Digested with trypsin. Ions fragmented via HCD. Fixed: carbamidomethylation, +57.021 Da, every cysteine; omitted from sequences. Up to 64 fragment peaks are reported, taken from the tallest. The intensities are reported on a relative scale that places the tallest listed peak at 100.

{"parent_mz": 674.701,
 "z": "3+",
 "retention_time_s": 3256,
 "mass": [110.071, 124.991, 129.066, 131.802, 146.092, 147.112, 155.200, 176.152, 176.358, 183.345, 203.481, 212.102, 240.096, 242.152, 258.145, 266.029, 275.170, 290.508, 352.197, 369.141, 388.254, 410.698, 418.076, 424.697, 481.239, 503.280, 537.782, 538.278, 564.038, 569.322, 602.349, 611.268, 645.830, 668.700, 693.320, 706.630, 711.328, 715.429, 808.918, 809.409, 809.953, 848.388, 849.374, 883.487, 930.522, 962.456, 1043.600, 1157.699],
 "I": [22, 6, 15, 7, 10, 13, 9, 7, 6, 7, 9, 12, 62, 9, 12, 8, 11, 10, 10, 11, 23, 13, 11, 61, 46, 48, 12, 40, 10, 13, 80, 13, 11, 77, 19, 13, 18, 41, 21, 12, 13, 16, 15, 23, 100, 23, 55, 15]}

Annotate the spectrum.
imm(H) 110.07
y1 147.11
b2-17 240.10
y2-17 258.15
y2 275.17
int(ITH) 352.20
b3-17 369.14
y3 388.25
b7-18(2+) 424.70
b8-18(2+) 481.24
y4 503.28
b9-18(2+) 537.78
b9-17(2+) 538.28
y5 602.35
b5-17 611.27
precursor-18(3+) 668.70
b6-18 711.33
y6 715.43
b14-18(2+) 808.92
b14-17(2+) 809.41
y14-18(2+) 809.95
b7-18 848.39
b7-17 849.37
y15(2+) 883.49
y8 930.52
b8-17 962.46
y9 1043.60

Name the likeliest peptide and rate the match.
QQEEITHLLSQIVDLQK, firm

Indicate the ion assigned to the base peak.
The ion y8 accounts for m/z 930.522: the last 8 residues (SQIVDLQK), charge 1+.

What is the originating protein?
Trafficking kinesin-binding protein 1 (TRAK1, Q9UPV9), residues 280 to 296.

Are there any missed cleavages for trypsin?
No missed sites.

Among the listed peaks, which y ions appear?
y1, y2, y3, y4, y5, y6, y8, y9 and y15.